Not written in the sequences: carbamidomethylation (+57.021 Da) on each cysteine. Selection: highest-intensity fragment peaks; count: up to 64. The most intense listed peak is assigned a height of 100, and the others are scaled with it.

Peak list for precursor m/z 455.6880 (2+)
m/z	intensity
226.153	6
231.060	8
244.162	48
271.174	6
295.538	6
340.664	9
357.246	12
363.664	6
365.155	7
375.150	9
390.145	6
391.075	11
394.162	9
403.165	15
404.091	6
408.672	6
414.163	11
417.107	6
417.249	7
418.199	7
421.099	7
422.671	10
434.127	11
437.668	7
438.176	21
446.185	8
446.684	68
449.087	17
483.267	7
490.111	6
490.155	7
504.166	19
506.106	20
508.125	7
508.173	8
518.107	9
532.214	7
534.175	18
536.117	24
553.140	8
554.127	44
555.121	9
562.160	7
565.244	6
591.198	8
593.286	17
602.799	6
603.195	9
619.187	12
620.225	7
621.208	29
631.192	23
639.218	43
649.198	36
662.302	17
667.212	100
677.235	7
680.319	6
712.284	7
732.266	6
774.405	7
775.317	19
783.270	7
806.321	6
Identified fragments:
y2-H2O	226.15
b2	231.06
y2	244.16
y6²⁺	340.66
y3	357.25
precursor-H2O²⁺	446.68
b5-H2O	536.12
b5	554.13
y5	593.29
a6	639.22
b6-H2O	649.20
y6-H2O	662.30
b6	667.21
y6	680.32
First choice: DDSPDLPK with an aluminium ion in place of three protons (+23.958 Da); the site is not settled
P(correct): 90%
Protein: Albumin (ALB, P02769)
Protein positions: 131-138
Precursor neutral mass: 909.361 Da

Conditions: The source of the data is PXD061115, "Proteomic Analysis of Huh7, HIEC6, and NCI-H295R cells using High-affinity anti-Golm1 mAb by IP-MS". The sample analysed here came from Homo sapiens. Conditions of this sample: strain: NCI-H295R; treatment: control IgG pull-down; extract: immunoprecipitation. Proteins were cut into peptides with trypsin. Measured on Bruker Daltonics timsTOF series.